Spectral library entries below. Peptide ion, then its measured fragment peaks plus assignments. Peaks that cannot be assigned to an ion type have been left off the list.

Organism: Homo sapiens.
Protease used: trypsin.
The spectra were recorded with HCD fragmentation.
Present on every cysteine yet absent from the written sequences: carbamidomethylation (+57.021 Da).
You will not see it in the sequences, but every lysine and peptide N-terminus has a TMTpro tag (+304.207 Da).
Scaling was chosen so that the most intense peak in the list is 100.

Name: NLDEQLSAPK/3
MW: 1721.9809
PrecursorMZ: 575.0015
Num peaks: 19
229.118 4 int LD
240.098 10 int EQ-H2O
245.076 10 int DE
258.108 5 int EQ
274.691 43 y2^2+
305.216 11 tag ion
419.259 31 b1
451.321 32 y1
504.349 5 a2
532.343 34 b2
548.374 100 y2
619.412 8 y3
647.369 76 b3
706.441 13 y4
748.417 6 a4
776.412 44 b4
876.475 8 a5
904.469 40 b5
1086.572 4 b7-H2O
Probability: 0.99

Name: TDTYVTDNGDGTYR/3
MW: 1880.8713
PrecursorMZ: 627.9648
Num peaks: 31
136.076 100 Y immonium
158.092 4 y1-NH3
173.129 3 int VT-CO
175.119 16 y1
189.087 3 int DT-CO
201.123 3 int VT
217.082 4 int DT
305.216 4 tag ion
321.156 7 y2-NH3
338.182 5 y2
406.262 5 b1
496.251 42 y4
521.290 38 b2
594.342 7 a3
604.326 20 b3-H2O
611.276 4 y5
622.337 73 b3
651.273 3 y6-NH3
668.299 17 y6
757.405 25 a4
765.316 8 y7-NH3
767.391 9 b4-H2O
782.341 28 y7
785.400 58 b4
880.342 6 y8-NH3
884.469 7 b5
897.367 19 y8
980.407 4 y9-H2O
981.391 8 y9-NH3
998.415 31 y9
1097.481 6 y10
Probability: 0.99

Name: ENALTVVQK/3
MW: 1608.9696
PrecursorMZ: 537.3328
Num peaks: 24
173.128 8 int TV-CO
201.123 6 int TV
226.164 4 y1^2+
228.133 4 int VQ
281.679 10 y2-NH3^2+
290.192 4 y2^2+
305.215 10 tag ion
434.258 14 b1
451.321 53 y1
548.300 44 b2
561.368 7 y2-H2O
562.352 26 y2-NH3
579.379 48 y2
591.343 15 a3
619.337 100 b3
678.447 30 y3
704.428 6 a4
732.421 33 b4
777.515 5 y4
815.458 68 b5-H2O
833.468 30 b5
878.562 3 y5
914.525 7 b6-H2O
932.537 5 b6
Probability: 0.99

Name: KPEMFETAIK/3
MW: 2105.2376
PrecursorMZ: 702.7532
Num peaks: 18
227.102 14 int PE
305.216 40 tag ion
369.263 44 b1^2+
451.321 100 y1
482.311 38 b3^2+
547.832 28 b4^2+
564.406 55 y2
621.365 19 b5^2+
635.442 38 y3
685.886 38 b6^2+
736.410 40 b7^2+
736.493 41 y4
737.519 56 b1
762.923 14 b8-H2O^2+
771.928 35 b8^2+
865.533 24 y5
1012.602 17 y6
1369.734 66 y9
Probability: 0.99

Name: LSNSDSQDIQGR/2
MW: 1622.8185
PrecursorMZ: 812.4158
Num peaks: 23
158.092 8 y1-NH3
175.119 21 y1
232.140 8 y2
305.215 13 tag ion
331.124 7 int DSQ
343.172 7 y3-NH3
360.198 11 y3
390.304 15 a1
418.299 24 b1
473.282 86 y4
505.331 8 b2
588.309 7 y5
619.374 7 b3
706.404 5 b4
803.398 100 y7
821.431 25 b5
908.465 6 b6
918.425 7 y8
1005.456 8 y9
1102.472 5 y10-NH3
1119.499 8 y10
1151.547 28 b8
1206.531 28 y11
Probability: 0.99

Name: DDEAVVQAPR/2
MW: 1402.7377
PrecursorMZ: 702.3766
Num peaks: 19
175.119 16 y1
228.134 14 int VQ
255.145 65 y2-NH3
272.171 43 y2
316.114 14 int DEA
326.182 17 y3-NH3
343.208 21 y3
420.242 18 b1
535.268 17 b2
570.334 20 y5
664.312 21 b3
669.400 12 y6
735.349 66 b4
740.439 41 y7
834.414 72 b5
869.481 100 y8
933.487 37 b6
984.510 83 y9
1061.549 20 b7
Probability: 0.99